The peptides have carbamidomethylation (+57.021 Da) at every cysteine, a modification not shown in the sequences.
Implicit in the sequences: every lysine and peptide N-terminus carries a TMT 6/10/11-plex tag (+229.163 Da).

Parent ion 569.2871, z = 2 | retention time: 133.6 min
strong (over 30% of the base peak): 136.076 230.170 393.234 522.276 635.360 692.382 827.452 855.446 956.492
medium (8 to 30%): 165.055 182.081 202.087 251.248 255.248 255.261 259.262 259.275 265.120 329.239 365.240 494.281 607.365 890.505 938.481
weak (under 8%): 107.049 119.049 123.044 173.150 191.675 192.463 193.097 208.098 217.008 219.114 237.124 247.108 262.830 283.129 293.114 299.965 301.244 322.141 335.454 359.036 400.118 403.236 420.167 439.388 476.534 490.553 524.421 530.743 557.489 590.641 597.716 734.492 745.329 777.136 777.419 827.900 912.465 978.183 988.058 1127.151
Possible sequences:
* YELGYTY: 99%
Formula: C52[13C]4H77N8[15N]O16 | Theoretical neutral mass: 1136.5593 Da | Error: +0.3 ppm | Share of listed intensity explained: 73% | Protein: Vitellogenin (MGAL_10B083961, A0A8B6F3S5) | Location: 1064-1070 | Organism: Mytilus galloprovincialis | Specificity: one end was not made by the enzyme | Order not fixed by the main ion series: none
Peak identities: 136.076 [Imm-Y]; 522.276 [b2]; 692.382 [b4]; 855.446 [b5]; 956.492 [b6]; 827.452 [a5]; 393.234 [b1]; 230.170 [tag ion]; 635.360 [b3]; 494.281 [a2]; 182.081 [y1]; 607.365 [a3]; 365.240 [a1]; 938.481 [b6-H2O]; 265.120 [y2-H2O]; 283.129 [y2]; 322.141 [int. GYT]

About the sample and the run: The sample is from Mytilus galloprovincialis. Conditions of this sample: material: oocytes; multiplexed conditions: seawater control, DMSO 1.5 M, ethylene glycol 1.5 M, each cryoprotectant with flash freezing or monitored slow freezing; fraction: 2. Protease: trypsin. Instrument for these spectra: LTQ Orbitrap Elite.